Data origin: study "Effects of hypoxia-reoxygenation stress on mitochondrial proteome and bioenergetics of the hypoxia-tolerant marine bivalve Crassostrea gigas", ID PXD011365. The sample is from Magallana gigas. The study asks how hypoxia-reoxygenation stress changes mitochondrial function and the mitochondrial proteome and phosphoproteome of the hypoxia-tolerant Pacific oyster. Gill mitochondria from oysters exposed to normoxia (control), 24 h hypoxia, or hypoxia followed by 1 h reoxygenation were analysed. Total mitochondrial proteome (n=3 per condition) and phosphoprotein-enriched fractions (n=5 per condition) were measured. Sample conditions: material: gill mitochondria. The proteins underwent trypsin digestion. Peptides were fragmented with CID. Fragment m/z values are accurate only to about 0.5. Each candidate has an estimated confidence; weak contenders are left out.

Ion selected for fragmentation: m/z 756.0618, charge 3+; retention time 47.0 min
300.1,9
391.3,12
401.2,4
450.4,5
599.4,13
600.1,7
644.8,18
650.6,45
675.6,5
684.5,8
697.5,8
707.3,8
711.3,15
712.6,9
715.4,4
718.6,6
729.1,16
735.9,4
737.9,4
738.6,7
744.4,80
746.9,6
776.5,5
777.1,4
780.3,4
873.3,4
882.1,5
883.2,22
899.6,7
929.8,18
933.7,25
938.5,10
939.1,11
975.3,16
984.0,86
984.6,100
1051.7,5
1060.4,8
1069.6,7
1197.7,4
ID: IWTTGRPQEPNSPINALPM(+15.99)K
Estimated confidence: 0.90
Modifications: oxidation on M19; Explained intensity: 49%; Bond coverage: 9 of 19; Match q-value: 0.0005; Measured neutral mass: 2265.164 Da; Residues the ladder does not order: I1-W2, G5-R6, P7-E9, P10-S12, P13-A16, P18-M19
Assigned peaks:
b2 300.1
y3 391.3
b3 401.2
y8 2+ 450.4
y11 2+ 599.4
y18-H2O 3+ 650.6
b12 2+ 684.5
b6-H2O 697.5
y19-H2O 3+ 712.6
b6 715.4
y14 2+ 776.5
b16 2+ 882.1
y16 2+ 883.2
y8 899.6
y17 2+ 933.7
b17 2+ 938.5
y18-H2O 2+ 975.3
y18 2+ 984.0
b19 2+ 1060.4
b9 1069.6
y11 1197.7